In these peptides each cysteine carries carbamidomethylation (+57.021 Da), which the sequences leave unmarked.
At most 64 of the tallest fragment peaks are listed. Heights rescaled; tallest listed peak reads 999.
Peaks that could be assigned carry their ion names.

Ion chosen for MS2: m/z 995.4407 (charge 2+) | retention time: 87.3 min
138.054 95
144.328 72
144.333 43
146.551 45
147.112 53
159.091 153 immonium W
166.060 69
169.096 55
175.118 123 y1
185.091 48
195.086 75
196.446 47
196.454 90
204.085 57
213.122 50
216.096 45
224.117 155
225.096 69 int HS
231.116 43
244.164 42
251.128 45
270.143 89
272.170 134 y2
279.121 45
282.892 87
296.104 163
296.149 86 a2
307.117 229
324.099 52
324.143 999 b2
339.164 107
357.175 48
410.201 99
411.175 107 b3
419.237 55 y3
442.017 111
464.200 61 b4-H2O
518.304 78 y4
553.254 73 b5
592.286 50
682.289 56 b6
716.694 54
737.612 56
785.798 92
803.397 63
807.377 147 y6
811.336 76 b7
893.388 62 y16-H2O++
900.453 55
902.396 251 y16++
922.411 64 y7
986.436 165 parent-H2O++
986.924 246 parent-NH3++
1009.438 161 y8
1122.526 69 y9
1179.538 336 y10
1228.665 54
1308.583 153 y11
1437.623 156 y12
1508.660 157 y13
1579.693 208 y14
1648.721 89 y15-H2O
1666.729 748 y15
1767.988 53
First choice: WHSAAEEGLSDCEVFPR (99%)
Calculated monoisotopic mass: 1988.8687 Da; Precursor mass error: -0.9 ppm; Intensity explained: 66%; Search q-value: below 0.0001; Protein: Heat shock protein 4b (HSPA4, A0A671WZR4); Residues: 406-422; Precursor neutral mass: 1988.867 Da

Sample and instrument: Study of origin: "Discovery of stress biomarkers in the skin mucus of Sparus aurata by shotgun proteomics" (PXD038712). This one is from Sparus aurata. Experimental condition: material: skin mucus; treatment: hypoxia. Peptides were generated by digestion with trypsin. Acquired on Q Exactive.